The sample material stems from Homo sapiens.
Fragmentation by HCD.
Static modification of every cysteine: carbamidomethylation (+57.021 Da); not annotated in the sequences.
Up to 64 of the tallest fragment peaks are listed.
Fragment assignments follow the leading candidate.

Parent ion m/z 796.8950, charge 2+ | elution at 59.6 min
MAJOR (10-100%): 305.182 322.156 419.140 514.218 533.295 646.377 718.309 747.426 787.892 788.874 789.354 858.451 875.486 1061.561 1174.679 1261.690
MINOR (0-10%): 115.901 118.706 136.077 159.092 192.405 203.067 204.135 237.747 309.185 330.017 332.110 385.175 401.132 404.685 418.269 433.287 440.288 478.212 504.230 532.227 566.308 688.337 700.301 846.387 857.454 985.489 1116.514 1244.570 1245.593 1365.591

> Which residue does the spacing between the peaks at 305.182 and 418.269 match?
A residue mass of 113.084, that of leucine or isoleucine (L/I), matches the observed gap of 113.087.

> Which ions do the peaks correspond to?
204.14 (y(2)); 305.18 (y(3)); 418.27 (y(4)); 533.30 (y(5)); 646.38 (y(6)); 747.43 (y(7)); 875.49 (y(8)); 1061.56 (y(9)); 1261.69 (y(11)); 203.07 (b(2)); 332.11 (b(3)); 419.14 (b(4)); 532.23 (b(5)); 718.31 (b(6)); 858.45 (y(8)-NH3); 401.13 (b(4)-H2O); 514.22 (b(5)-H2O); 700.30 (b(6)-H2O); 504.23 (a(5)); 787.89 (p-H2O++); 159.09 (immonium W)

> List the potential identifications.
SDESLWQTLDLTGK - 99%

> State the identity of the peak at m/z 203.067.
Peak at m/z 203.067, assigned b(2): the first 2 residues (SD), charge 1+.

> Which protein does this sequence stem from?
S-phase kinase-associated protein 2 (SKP2, Q13309), residues 132 to 145.

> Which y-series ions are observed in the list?
y2, y3, y4, y5, y6, y7, y8, y9 and y11.

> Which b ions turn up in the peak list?
b2, b3, b4, b5 and b6.